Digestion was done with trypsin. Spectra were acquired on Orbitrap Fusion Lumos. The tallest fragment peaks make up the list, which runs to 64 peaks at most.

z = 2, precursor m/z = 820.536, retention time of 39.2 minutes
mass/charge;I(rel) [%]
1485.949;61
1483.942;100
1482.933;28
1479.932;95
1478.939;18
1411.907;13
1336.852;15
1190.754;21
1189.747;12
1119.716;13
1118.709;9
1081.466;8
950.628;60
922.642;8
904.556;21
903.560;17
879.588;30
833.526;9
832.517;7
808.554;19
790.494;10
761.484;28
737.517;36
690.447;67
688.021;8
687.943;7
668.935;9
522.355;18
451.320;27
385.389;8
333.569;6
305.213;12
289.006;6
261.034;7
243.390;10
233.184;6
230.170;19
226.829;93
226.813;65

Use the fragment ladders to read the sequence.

Charge 2+ and m/z 820.536 put the neutral mass of the precursor at 1639.057 Da.

y ladder, starting at 19.018 for water plus a proton, read from the C-terminus:
y1 451.320: +432.302 = K(+304.21)
y2 522.355: +71.035 = A
y4 690.447: +168.092 = possibly A + P (order not shown)
y5 761.484: +71.037 = A
y6 832.517: +71.033 = A
y7 903.560: +71.043 = A
Subtracting the last y ion from MH+: 736.50 = K(+304.21) with the terminal +304.21

b series, reading in from the N-terminus, initial value a proton (1.007):
b1 737.517: +736.510 = K(+304.21) with the terminal +304.21
b2 808.554: +71.037 = A
b3 879.588: +71.034 = A
b4 950.628: +71.040 = A
b6 1118.709: +168.081 = possibly A + P (order not shown)
b7 1189.747: +71.038 = A
From the end of the b ladder to the whole peptide (MH+, less water): 432.31 = K(+304.21)

That gives [TMTpro]-K[TMTpro]AAA{168.081}AK[TMTpro]; these steps do not settle the rest.

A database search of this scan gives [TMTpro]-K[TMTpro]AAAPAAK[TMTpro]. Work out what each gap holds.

168.081 Da is PA, whose residues add up to 168.090.
Calculated mass 1639.060 Da; observed 1639.057 Da.

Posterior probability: 99%
Peaks accounted for:
305.213	cleaved tag
451.320	y(1)
522.355	y(2)
690.447	y(4)
737.517	b(1)
761.484	y(5)
808.554	b(2)
832.517	y(6)
879.588	b(3)
903.560	y(7)
950.628	b(4)
1118.709	b(6)
1189.747	b(7)